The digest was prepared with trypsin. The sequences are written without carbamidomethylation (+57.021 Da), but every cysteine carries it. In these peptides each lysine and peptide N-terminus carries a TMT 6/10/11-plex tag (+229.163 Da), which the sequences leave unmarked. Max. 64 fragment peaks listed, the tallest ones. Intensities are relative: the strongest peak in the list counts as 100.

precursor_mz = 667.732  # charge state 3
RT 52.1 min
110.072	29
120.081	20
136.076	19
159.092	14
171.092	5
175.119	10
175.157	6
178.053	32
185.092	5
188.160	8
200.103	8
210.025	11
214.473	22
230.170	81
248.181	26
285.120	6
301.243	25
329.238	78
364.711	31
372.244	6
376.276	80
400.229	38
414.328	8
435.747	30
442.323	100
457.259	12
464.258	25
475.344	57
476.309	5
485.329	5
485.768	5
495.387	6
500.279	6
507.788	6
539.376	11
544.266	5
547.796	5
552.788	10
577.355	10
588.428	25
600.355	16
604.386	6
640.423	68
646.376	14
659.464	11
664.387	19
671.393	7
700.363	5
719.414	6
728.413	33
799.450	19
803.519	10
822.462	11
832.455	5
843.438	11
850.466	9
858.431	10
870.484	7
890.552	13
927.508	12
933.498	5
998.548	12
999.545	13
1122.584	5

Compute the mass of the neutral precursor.
Subtract 1.00728 from the m/z and multiply the result by 3: 2000.174 Da.

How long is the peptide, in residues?
Residue count: 18.

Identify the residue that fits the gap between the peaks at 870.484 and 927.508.
A gap of 57.024 fits glycine (G), residue mass 57.021.

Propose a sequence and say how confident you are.
AAIDAGAAGAISGSAIVK, probability 99%

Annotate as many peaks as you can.
AGA internal 200.103 | cleaved tag 230.170 | b2+ 372.244 | y1+ 376.276 | y2+ 475.344 | b3+ 485.329 | y3+ 588.428 | b4+ 600.355 | y4+ 659.464 | b5+ 671.393 | b6+ 728.413 | b7+ 799.450 | y6+ 803.519 | b8+ 870.484 | y7+ 890.552 | b9+ 927.508 | b10+ 998.548 | b10+ isotope 999.545

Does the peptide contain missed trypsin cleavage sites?
Count: 0.

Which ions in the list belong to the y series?
y1, y2, y3, y4, y6 and y7.

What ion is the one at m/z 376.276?
The peak at m/z 376.276 is y1+: the last residue (K), charge 1+.

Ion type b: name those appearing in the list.
b2, b3, b4, b5, b6, b7, b8, b9 and b10.